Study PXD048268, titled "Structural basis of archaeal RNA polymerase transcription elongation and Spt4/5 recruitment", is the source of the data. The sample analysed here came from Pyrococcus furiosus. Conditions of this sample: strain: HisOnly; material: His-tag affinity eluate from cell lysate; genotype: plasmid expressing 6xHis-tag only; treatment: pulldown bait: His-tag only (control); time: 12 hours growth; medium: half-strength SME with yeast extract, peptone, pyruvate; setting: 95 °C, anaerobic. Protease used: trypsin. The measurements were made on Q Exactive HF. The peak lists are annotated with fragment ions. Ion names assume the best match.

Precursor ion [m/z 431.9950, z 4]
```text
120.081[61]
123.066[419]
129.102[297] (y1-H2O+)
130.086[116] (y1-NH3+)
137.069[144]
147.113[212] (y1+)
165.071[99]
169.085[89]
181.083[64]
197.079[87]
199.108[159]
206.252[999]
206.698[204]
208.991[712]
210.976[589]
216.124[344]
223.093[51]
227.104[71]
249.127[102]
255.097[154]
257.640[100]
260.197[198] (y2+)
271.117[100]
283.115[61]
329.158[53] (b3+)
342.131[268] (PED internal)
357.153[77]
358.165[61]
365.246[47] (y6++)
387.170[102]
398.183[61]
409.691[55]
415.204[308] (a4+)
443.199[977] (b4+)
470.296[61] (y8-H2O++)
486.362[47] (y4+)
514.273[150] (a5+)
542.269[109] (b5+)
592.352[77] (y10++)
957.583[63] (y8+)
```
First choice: DRGNVPEDIKDIILK - confident
PTMs: none; Molecular formula: C75H129N21O25; Precursor mass error: +2.3 ppm; Intensity explained: 38%; Bond coverage: 8 of 14; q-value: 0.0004; Source protein: TIGR00153 family protein (PFDSM3638_05130, A0A5C0XS67); Residues: 108-122; Protein's organism: Pyrococcus furiosus